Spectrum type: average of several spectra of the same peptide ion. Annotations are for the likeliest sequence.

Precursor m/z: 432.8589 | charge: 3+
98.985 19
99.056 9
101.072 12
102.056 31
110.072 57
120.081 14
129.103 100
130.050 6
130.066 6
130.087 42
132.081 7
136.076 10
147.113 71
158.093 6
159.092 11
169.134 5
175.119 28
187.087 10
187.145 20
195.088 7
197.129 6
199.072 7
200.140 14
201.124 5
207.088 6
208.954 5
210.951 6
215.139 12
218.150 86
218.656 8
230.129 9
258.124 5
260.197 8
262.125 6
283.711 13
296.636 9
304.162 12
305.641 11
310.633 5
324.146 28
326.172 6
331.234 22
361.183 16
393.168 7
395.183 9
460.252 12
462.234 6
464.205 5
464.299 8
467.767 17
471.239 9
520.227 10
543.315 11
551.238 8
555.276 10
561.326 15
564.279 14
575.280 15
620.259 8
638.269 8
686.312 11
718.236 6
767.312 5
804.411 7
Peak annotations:
102.06: E immonium
110.07: H immonium
129.10: y_1-H2O
130.09: y_1-NH3
147.11: y_1
159.09: W immonium
187.15: int TI-CO
197.13: int TI-H2O
200.14: y_2-H2O
201.12: y_2-NH3
215.14: int TI
218.15: y_2
230.13: a_2
258.12: b_2
324.15: int WH
331.23: y_3
395.18: b_3
464.21: b_4-H3PO4
471.24: y_9-H3PO4^2+
520.23: y_9^2+
543.32: y_5-H2O
551.24: b_5-H3PO4
561.33: y_5
564.28: y_10-H3PO4^2+
638.27: b_6-H3PO4
718.24: b_6-H2O
767.31: b_7-H3PO4
804.41: y_8-H3PO4
Sequence: AWHS[Phospho]SSETIAK
P(correct): 0.60
Lower-ranked matches: AWHSS[Phospho]SETIAK (prob. 0.25); AWHSSS[Phospho]ETIAK (prob. 0.15)
Source protein: Alkyl hydroperoxide reductase C (ahpC, P0AE08)

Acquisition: Taxon: Escherichia coli. Fragmentation: HCD.